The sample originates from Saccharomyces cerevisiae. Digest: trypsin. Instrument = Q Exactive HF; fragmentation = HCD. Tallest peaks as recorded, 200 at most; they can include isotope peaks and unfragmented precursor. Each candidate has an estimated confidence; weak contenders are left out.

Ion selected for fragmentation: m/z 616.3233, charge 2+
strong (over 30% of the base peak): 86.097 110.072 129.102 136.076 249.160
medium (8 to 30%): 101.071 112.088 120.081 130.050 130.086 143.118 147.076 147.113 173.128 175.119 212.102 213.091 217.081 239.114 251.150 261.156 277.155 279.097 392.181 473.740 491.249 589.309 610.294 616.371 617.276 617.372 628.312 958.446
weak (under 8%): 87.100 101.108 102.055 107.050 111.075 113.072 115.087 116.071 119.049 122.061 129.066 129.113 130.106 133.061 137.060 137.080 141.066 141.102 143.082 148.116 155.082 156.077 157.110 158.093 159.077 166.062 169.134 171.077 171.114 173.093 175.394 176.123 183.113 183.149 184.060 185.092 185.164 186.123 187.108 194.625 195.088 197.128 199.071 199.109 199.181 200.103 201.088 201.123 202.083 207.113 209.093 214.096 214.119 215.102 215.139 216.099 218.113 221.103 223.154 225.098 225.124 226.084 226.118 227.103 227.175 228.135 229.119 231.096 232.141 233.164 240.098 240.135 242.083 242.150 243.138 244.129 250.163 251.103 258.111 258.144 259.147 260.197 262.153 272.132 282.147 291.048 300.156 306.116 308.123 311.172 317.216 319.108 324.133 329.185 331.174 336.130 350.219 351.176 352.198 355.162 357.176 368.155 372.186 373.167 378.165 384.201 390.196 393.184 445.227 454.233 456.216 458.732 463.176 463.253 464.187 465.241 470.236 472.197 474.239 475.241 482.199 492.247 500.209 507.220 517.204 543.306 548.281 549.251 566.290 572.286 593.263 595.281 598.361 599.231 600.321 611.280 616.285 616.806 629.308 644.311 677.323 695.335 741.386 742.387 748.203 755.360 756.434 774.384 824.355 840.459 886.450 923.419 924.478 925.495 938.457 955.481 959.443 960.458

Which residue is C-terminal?
K, lysine.

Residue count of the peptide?
Length: 10 residues.

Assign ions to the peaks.
* 147.11 = y1 +K
* 261.16 = y2 +N
* 390.20 = y3 +E
* 840.46 = y7
* 955.48 = y8 +D
* 277.16 = b2 +LY
* 392.18 = b3 +D
* 491.25 = b4 +V
* 741.39 = b6 +IH
* 129.10 = y1-H2O
* 130.09 = y1-NH3
* 244.13 = y2-NH3
* 372.19 = y3-H2O
* 373.17 = y3-NH3
* 610.29 = y5-H2O
* 611.28 = y5-NH3
* 938.46 = y8-NH3
* 249.16 = a2
* 463.25 = a4
* 187.11 = internal DV-CO
* 215.10 = internal DV
* 221.10 = internal HT-H2O
* 223.15 = internal IH-CO
* 231.10 = internal TE
* 239.11 = internal HT
* 251.10 = internal YD-CO
* 251.15 = internal IH
* 279.10 = internal YD
* 350.22 = internal VIH
* 352.20 = internal IHT
* 368.16 = internal HTE
* 378.17 = internal YDV
* 482.20 = internal HTEN
* 86.10 = L/I immonium
* 101.11 = K immonium
* 102.06 = E immonium
* 110.07 = H immonium
* 136.08 = Y immonium
* 87.10 = L/I immonium M+1
* 111.08 = H immonium M+1
* 137.08 = Y immonium M+1
* 148.12 = y1 M+1
* 250.16 = a2 M+1
* 393.18 = b3 M+1
* 742.39 = b6 M+1

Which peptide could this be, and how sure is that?
* LYDVIHTENK [99%]

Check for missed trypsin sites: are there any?
None were missed.

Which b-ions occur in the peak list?
b2, b3, b4 and b6.

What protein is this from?
Cyclin-dependent protein kinase PHO85 (PHO85, P17157), residues 68 to 77.